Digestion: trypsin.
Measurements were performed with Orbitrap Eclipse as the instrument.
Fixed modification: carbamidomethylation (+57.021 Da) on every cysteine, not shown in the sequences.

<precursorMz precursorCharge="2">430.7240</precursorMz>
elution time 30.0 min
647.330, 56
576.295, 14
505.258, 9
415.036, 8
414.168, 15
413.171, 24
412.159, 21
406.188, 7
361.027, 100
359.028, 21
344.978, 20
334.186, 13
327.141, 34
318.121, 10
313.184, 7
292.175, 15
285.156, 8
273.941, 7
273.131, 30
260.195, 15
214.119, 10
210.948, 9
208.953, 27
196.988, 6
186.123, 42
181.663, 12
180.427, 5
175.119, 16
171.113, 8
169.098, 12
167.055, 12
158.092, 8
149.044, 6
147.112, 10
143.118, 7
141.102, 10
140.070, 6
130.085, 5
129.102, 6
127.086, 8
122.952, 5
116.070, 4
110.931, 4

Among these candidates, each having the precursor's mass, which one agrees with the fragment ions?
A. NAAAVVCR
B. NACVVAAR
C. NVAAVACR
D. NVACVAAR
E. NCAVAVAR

NVAAVACR (C).

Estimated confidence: 99%
Peak annotations:
158.09 y1-17
175.12 y1
186.12 a2
214.12 b2
285.16 b3
318.12 y2-17
406.19 y3
505.26 y4
576.30 y5
647.33 y6